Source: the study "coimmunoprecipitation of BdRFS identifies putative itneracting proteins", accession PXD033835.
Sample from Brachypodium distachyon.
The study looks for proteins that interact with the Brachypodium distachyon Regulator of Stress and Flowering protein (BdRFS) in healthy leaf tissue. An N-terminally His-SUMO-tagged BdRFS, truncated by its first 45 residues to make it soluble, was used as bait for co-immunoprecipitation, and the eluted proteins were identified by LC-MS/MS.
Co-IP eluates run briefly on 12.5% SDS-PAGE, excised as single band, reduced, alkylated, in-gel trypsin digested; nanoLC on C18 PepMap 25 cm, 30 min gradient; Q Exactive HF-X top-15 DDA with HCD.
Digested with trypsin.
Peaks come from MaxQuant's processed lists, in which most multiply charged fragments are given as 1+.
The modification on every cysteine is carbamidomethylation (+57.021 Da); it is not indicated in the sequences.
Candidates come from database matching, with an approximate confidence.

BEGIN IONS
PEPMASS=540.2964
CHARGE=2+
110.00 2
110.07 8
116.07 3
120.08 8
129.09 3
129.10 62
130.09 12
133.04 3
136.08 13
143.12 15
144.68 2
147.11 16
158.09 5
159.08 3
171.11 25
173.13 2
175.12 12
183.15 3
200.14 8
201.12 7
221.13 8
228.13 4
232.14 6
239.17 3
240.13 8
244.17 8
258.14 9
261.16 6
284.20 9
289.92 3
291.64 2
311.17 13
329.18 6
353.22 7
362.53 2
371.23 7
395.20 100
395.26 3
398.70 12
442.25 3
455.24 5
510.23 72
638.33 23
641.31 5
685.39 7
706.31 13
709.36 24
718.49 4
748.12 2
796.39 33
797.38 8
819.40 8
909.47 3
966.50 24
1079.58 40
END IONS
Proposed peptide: LGLSAKN(deam)YGR [0.99]
Modified residues: deamidation on N7
Chemical formula: C47H78N14O15
Monoisotopic mass: 1078.5771 Da
Precursor error: +1.1 ppm
Measured neutral mass: 1078.578 Da
Residues the ladder does not order: none
Ion assignments:
- 395.20: y3+
- 510.23: y4+
- 1079.58: precursor+
- 796.39: y7+
- 171.11: b2+
- 966.50: y9+
- 709.36: y6+
- 638.33: y5+
- 143.12: a2+
- 136.08: Y immonium
- 175.12: y1+
- 398.70: y7++
- 284.20: b3+
- 258.14: int GLS
- 200.14: int AK
- 240.13: int GLS-H2O
- 371.23: b4+
- 201.12: int LS
- 685.39: b7+
- 353.22: b4-H2O+
- 329.18: int GLSA
- 232.14: y2+
- 455.24: y8++
- 158.09: y1-NH3+
- 909.47: y8+
- 159.08: int SA
- 173.13: int LS-CO